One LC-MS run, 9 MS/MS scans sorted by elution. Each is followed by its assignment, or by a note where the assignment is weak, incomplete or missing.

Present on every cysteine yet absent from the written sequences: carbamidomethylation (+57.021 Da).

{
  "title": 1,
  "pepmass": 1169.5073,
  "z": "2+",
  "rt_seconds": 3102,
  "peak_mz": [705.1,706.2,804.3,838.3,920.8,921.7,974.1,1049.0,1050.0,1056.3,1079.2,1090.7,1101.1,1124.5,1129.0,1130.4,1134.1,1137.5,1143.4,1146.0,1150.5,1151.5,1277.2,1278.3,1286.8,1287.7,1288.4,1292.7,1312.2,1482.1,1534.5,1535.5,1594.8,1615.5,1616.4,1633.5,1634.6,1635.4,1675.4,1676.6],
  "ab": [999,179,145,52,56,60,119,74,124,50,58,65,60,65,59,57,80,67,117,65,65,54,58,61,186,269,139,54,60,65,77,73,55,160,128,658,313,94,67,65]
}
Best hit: YDISPSPESEGDSAVVPGCESR
Match probability: 0.60
Other candidates: nothing close
Annotated peaks: {"705.1": "y6", "1633.5": "b16", "1634.6": "b16 M+1", "706.2": "y6 M+1", "1615.5": "b16-H2O", "804.3": "y7", "1616.4": "b16-H2O M+1", "974.1": "y9 or y19++", "1534.5": "b15", "1535.5": "b15 M+1", "1675.4": "y16", "1676.6": "y16 M+1", "1277.2": "b12", "838.3": "y16++"}

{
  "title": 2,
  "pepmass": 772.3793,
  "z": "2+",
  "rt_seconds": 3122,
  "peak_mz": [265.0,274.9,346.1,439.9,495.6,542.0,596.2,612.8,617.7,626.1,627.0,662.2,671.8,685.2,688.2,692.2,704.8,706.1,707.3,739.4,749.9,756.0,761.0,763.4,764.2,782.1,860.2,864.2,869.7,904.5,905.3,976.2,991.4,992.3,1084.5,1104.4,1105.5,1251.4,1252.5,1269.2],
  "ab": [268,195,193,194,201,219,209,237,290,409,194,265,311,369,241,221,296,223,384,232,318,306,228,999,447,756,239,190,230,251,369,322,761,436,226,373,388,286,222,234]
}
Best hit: EYFLSEIEEEKK
Match probability: 0.99
Other candidates: nothing close
Share of listed intensity explained: 42%; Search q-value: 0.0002
Annotated peaks: {"763.4": "precursor-H2O++", "991.4": "y8", "764.2": "precursor-NH3++", "992.3": "y8 M+1", "626.1": "y10++", "1104.4": "y9", "1251.4": "y10 or b10-H2O", "265.0": "a2", "662.2": "y5", "904.5": "y7", "1269.2": "b10", "274.9": "y2 or b2-H2O", "439.9": "b3", "864.2": "b7-H2O"}

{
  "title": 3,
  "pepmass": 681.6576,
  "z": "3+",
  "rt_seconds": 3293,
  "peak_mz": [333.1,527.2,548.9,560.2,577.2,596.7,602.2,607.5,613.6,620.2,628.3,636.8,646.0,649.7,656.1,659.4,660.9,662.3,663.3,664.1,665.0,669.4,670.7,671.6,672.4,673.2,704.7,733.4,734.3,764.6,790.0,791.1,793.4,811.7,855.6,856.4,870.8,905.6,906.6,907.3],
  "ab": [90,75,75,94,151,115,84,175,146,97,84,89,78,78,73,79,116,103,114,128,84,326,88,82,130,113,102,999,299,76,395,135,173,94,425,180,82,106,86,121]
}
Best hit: FDQMLSESVTSIQGGCVGK
Match probability: 0.90
Other candidates: nothing close
Share of listed intensity explained: 28%; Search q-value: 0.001
Annotated peaks: {"733.4": "b13++", "577.2": "y6", "613.6": "b11++", "596.7": "y12++", "905.6": "y9", "704.7": "y14++", "870.8": "b16++"}

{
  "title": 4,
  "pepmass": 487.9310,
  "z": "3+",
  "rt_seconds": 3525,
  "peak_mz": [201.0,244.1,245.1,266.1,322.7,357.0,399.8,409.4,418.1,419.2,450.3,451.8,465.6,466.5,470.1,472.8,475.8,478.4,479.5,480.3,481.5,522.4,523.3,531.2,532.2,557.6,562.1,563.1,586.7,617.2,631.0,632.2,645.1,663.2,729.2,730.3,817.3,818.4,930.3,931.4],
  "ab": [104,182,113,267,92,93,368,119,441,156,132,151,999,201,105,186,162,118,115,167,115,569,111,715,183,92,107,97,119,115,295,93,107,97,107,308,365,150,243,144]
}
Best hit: VTFVDTPGIIENR selected as M+1
Match probability: 0.90
Other candidates: nothing close
Share of listed intensity explained: 69%
Annotated peaks: {"465.6": "b9++", "531.2": "y4", "522.4": "b10++", "418.1": "y3", "399.8": "y7++", "817.3": "b8", "631.0": "y11++", "266.1": "y4++", "930.3": "b9", "532.2": "y4 M+1", "419.2": "y3 M+1", "818.4": "b8 M+1", "931.4": "b9 M+1", "450.3": "y8++", "586.7": "b11++", "409.4": "b8++", "562.1": "b5", "201.0": "b2", "663.2": "b6", "322.7": "y5++", "557.6": "y10++"}

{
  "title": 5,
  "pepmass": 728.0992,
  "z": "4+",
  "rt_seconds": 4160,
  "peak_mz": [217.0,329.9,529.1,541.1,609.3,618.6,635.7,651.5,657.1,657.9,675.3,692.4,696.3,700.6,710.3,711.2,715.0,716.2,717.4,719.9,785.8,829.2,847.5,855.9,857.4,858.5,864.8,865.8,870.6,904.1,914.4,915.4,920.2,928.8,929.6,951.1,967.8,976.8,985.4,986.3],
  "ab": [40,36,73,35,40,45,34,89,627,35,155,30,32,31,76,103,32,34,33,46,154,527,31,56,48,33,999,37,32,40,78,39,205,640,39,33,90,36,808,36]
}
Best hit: VVPDREEGSGGGGGVDEDGSLGSRAEPAPR
Match probability: 0.40
Other candidates: nothing close
Annotated peaks: {"985.4": "b21++", "928.8": "b20++", "657.1": "y13++", "920.2": "b20-H2O++", "696.3": "b6"}

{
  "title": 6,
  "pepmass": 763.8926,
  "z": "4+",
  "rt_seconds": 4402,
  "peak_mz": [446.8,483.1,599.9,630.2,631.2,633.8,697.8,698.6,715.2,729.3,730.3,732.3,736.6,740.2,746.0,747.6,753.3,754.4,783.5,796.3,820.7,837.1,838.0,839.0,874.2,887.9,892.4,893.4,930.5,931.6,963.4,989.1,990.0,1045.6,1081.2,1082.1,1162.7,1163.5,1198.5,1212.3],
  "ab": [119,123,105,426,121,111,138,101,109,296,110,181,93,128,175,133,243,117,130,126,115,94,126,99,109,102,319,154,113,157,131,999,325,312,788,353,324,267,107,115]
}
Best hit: VGWARPELRPDVELGADDLAYVFNGHR
Match probability: 0.99
Other candidates: nothing close
Share of listed intensity explained: 61%; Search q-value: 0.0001
Annotated peaks: {"989.1": "b18++", "1081.2": "b20++", "630.2": "y5", "1162.7": "b21++ or b10", "892.4": "y7", "1045.6": "b19++", "729.3": "y6", "753.3": "b13++ or y20+++", "931.6": "b17++", "893.4": "y7 M+1", "963.4": "y8", "796.3": "b7", "483.1": "y4", "631.2": "y5 M+1", "446.8": "y7++", "1212.3": "b22++", "730.3": "y6 M+1", "874.2": "b16++"}

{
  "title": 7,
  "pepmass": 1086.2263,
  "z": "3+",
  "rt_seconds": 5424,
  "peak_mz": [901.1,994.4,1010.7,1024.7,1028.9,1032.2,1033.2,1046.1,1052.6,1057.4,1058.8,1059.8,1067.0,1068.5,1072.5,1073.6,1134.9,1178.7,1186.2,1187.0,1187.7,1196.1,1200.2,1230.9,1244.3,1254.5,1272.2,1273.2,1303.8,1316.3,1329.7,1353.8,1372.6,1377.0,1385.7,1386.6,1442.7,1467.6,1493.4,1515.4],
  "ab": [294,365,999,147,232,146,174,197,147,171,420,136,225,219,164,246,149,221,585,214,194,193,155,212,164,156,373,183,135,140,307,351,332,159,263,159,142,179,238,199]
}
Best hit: NLPLIYGDPPPEVIGVPLEDLDPYYSDKK
Match probability: 0.60
Other candidates: nothing close
Annotated peaks: {"1010.7": "y27+++", "1186.2": "y21++", "1272.2": "y23++", "1353.8": "y24++", "1372.6": "y11", "1515.4": "y27++", "1467.6": "y12-H2O", "1052.6": "a10"}

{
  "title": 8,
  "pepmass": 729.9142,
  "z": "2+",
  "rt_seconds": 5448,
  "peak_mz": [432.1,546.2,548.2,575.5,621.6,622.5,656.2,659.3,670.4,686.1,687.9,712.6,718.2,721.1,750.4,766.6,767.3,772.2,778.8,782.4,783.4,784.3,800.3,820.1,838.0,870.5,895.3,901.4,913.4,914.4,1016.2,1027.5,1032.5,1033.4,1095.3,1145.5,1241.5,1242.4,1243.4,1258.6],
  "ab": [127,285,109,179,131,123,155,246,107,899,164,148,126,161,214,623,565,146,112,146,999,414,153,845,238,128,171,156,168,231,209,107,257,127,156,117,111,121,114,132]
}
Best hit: QQSDEVLTVIKAK
Match probability: 0.90
Other candidates: nothing close
Share of listed intensity explained: 12%; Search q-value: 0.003
Annotated peaks: {"659.3": "y6", "721.1": "precursor-H2O++", "1095.3": "b10-H2O", "901.4": "b8", "800.3": "b7", "782.4": "b7-H2O", "1241.5": "b11"}

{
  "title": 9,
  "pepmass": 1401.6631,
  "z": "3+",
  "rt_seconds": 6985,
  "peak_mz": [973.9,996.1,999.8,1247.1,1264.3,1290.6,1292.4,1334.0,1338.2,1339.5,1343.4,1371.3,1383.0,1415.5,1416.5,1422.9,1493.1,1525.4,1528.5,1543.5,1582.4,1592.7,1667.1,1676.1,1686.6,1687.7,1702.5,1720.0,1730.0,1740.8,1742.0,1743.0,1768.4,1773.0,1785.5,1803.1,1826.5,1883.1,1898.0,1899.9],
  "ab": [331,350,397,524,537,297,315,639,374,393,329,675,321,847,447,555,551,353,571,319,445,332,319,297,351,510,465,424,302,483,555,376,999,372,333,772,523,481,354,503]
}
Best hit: M[Oxidation]LGQTPTKEELDAIIEEVDEDGSGTIDFEEFLVMMVR
Match probability: 0.75
Other candidates: MLGQTPTKEELDAIIEEVDEDGSGTIDFEEFLVM[Oxidation]MVR - 0.05
Annotated peaks for the first candidate: {"1415.5": "y11", "1528.5": "y12", "1422.9": "y25++", "1899.9": "b34++", "1416.5": "y11 M+1", "1338.2": "b25++", "1686.6": "y14", "1730.0": "y30++"}

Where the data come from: The proteins were cleaved with trypsin. Precursors were fragmented using CID. Low-resolution MS/MS; allow 0.5 m/z on fragment masses.